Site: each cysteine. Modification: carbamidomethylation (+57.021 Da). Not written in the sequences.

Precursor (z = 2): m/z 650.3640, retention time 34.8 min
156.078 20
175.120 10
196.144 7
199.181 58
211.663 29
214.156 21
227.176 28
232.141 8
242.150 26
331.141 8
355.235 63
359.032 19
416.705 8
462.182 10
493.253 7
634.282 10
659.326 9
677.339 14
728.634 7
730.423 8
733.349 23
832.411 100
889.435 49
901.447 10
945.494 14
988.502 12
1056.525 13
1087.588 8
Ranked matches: {"IIQLPNQHTVH": "99%"}
Mods: none | Molecular formula: C58H94N18O16 | Theoretical neutral mass: 1298.7095 Da | Precursor error: +3.0 ppm | Share of listed intensity explained: 62% | Bonds covered: 5 of 10 | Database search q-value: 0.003 | Source protein: Nitrous-oxide reductase (nosZ, Q576Z2) | Location: 175-185 | Protein's organism: Brucella abortus | Neutral mass: 1298.713 Da | Termini: one end was not made by the enzyme
Peak assignments:
832.411,y7
355.235,b3
199.181,a2
227.176,b2
242.150,int IQ
214.156,int IQ-CO
156.078,y1
677.339,int PNQHTV
945.494,y8
1056.525,y9-NH3
416.705,y7++
493.253,y4

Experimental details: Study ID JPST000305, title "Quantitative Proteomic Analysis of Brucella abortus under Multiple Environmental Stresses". This sample is of Brucella abortus origin. Cells were washed, sonicated in lysis buffer, then proteins were reduced, alkylated and trypsin-digested in solution. Nano-LC C18, 195 min gradient, Q Exactive HF, data-dependent top-15 HCD, label-free quantification with Proteome Discoverer/SEQUEST. Conditions of this sample: strain: 104-M; material: cells. For digestion, trypsin was used.